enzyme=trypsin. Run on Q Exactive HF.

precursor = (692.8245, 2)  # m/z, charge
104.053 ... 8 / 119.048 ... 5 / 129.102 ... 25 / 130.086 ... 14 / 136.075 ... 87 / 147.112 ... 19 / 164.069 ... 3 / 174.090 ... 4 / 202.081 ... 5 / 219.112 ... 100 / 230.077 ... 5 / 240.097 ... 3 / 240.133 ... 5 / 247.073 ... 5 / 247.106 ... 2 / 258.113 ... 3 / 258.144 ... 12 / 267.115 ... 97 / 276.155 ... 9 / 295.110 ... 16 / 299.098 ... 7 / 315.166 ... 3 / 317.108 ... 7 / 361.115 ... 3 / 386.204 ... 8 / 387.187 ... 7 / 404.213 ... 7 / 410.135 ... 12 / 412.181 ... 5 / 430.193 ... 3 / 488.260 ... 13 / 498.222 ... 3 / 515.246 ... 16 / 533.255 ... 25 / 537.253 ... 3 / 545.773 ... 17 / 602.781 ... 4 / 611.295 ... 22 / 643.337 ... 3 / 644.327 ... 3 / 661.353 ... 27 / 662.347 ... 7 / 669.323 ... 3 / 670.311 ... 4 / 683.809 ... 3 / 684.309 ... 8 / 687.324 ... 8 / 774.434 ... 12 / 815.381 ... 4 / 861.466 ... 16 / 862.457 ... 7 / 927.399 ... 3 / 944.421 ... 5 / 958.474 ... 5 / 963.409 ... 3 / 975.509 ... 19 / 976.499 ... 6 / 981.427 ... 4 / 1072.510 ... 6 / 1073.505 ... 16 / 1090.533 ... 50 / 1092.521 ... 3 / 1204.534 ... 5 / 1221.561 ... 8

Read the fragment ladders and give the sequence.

A precursor at m/z 692.8245 with charge 2+ means a neutral mass of 1383.634 Da.

Take water plus a proton (19.018) as the start and read the y series from the C-terminus:
y1 147.112: +128.094 = K
y2 276.155: +129.043 = E
y3 404.213: +128.058 = Q
y4 533.255: +129.042 = E
y5 661.353: +128.098 = K
y6 774.434: +113.081 = L/I
y7 861.466: +87.032 = S
y8 975.509: +114.043 = N
y9 1090.533: +115.024 = D
Last y -> MH+ (whole peptide): 294.11 = a mass that would fit F + M(+15.99), or M + Y

b series | from N-terminus | start H+ (1.007):
b2 295.110: +294.103 = a mass that would fit F + M(+15.99), or M + Y
b3 410.135: +115.025 = D
b? 981.427: +571.292 = an unassigned stretch
Subtract the last b ion from the whole peptide (MH+, less water): 385.20 = an unassigned stretch

The steps fix [294.103 Da]DNSLKEQEK, where a mass stands for residues that they leave open. Read L as L or I.

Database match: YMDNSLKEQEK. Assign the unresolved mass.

YM weighs 294.104, for the gap of 294.103.
Its calculated mass is 1383.634 Da, and the precursor gives 1383.634.

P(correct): 99%
Peak assignments:
104.053	imm M
129.102	y1-H2O
130.086	y1-NH3
136.075	imm Y
147.112	y1
202.081	int NS
230.077	int DN
247.073	int MD
258.144	y2-H2O
267.115	a2
276.155	y2
295.110	b2
299.098	int DNS-H2O
315.166	int NSL
317.108	int DNS
361.115	int MDN
386.204	y3-H2O
387.187	y3-NH3
404.213	y3
410.135	b3
430.193	int DNSL
488.260	y8++
515.246	y4-H2O
533.255	y4
537.253	y9-NH3++
545.773	y9++
602.781	y10-NH3++
611.295	y10++
643.337	y5-H2O
644.327	y5-NH3
661.353	y5
684.309	prec-NH3++
774.434	y6
861.466	y7
958.474	y8-NH3
975.509	y8
981.427	b8
1073.505	y9-NH3
1090.533	y9